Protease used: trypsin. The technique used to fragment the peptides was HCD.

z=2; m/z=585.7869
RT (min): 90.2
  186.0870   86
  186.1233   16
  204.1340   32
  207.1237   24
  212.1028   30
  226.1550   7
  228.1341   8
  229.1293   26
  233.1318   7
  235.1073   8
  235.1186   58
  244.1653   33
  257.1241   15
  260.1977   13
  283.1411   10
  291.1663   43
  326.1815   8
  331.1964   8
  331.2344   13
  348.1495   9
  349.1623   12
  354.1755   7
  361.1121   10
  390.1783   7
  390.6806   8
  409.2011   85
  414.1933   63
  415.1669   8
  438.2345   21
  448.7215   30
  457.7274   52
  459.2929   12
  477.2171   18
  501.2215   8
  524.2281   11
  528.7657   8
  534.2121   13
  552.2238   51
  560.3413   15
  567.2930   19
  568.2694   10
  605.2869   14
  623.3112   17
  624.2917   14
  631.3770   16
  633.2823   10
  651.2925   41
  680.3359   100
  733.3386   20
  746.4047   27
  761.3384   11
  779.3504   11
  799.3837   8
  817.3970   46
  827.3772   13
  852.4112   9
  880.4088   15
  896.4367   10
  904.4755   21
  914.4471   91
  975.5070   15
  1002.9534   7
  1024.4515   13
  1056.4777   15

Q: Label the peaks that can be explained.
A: {"b3+": 186.0870, "y2-H2O+": 186.1233, "y2+": 204.1340, "PH-CO internal": 207.1237, "a4+": 229.1293, "FS internal": 235.1073, "PH internal": 235.1186, "b4+": 257.1241, "y3+": 291.1663, "a5+": 326.1815, "PHGG internal": 349.1623, "b5+": 354.1755, "y9++": 409.2011, "y4+": 438.2345, "y10-H2O++": 448.7215, "y10++": 457.7274, "PHGGGA internal": 477.2171, "y12++": 528.7657, "y7+": 623.3112, "y8+": 680.3359, "b10+": 733.3386, "y9-H2O+": 799.3837, "y9+": 817.3970, "a11+": 852.4112, "b11+": 880.4088, "y10-H2O+": 896.4367, "y10+": 914.4471, "b13+": 1024.4515}

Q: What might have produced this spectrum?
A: GGAAPHGGGAFSGK
Estimated confidence: 99%

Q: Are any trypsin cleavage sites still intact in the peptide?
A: No missed sites.

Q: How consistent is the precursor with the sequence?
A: We calculate m/z 585.7862, so the error is +1.3 ppm.